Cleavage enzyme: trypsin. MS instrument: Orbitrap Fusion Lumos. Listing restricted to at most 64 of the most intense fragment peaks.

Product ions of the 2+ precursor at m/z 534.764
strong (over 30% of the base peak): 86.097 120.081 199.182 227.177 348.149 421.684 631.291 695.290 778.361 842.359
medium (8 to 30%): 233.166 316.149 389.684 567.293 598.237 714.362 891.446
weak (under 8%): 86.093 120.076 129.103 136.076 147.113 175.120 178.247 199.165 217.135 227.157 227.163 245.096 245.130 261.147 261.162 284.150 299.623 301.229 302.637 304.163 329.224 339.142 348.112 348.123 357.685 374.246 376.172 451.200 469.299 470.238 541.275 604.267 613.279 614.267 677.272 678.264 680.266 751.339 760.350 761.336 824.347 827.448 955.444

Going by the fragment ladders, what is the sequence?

At charge 2+, a precursor m/z of 534.764 gives a neutral mass of 1067.513 Da.

y-ion ladder, read starting at the C-terminus, from H2O plus a proton (19.018):
y1 175.120: +156.102 = R
y2 304.163: +129.043 = E
y3 451.200: +147.037 = M(+15.99)
y4 598.237: +147.037 = M(+15.99)
y5 695.290: +97.053 = P
y6 842.359: +147.069 = F
y7 955.444: +113.085 = L/I
Remaining mass between the last y ion and MH+: 113.08 = L/I

Take a proton (1.007) as the start and read the b series from the N-terminus:
b2 227.177: +226.170 = perhaps L/I + L/I
b3 374.246: +147.069 = F

The peptide comes out as ILFPM[Oxidation]M[Oxidation]ER, calculated mass 1067.514 Da. Note that the steps do not separate L from I.

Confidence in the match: 99%
Ions assigned: 175.120 [y1], 304.163 [y2], 451.200 [y3], 598.237 [y4], 299.623 [y4++], 695.290 [y5], 348.149 [y5++], 842.359 [y6], 421.684 [y6++], 955.444 [y7], 227.177 [b2], 374.246 [b3], 631.291 [y5-CH4SO], 678.264 [y5-NH3], 316.149 [y5-CH4SO++], 339.142 [y5-H2O++], 778.361 [y6-CH4SO], 824.347 [y6-H2O], 389.684 [y6-CH4SO++], 891.446 [y7-CH4SO], 199.182 [a2], 217.135 [internal FP-CO], 233.166 [internal LF-CO], 245.096 [internal PM[Oxidation]], 245.130 [internal FP], 261.162 [internal LF], 86.097 [imm. L/I], 120.081 [imm. F]